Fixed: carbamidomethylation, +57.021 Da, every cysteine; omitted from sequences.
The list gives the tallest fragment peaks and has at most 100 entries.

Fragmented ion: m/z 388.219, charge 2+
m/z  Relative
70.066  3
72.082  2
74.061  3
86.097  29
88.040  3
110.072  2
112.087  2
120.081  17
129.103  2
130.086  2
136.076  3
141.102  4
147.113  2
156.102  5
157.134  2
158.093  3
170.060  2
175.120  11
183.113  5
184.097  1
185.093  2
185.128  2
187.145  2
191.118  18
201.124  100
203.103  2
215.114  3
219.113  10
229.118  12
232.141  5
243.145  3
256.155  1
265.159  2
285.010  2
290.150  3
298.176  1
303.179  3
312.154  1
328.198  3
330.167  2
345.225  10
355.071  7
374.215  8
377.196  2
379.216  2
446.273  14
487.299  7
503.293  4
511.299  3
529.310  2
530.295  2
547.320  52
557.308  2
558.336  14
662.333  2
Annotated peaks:
175.120 → y1
232.141 → y2
345.225 → y3
446.273 → y4
547.320 → y5
229.118 → b2
330.167 → b3
158.093 → y1-17
215.114 → y2-17
328.198 → y3-17
529.310 → y5-18
530.295 → y5-17
265.159 → y5-18(2+)
312.154 → b3-18
88.040 → a1
201.124 → a2
379.216 → p-18(2+)
185.093 → internal TT-18
203.103 → internal TT
74.061 → Imm-T
86.097 → Imm-L/I
112.087 → Imm-R-17
Ranking:
  DITTLGR [0.65]
  DLTTLGR [0.35]
Precursor neutral mass: 774.423 Da

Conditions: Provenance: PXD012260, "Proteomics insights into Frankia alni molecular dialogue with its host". The sample was obtained from Frankia alni ACN14a. Sample conditions: strain: ACN14a. Peptides were produced with trypsin as the protease. Instrument | Q Exactive.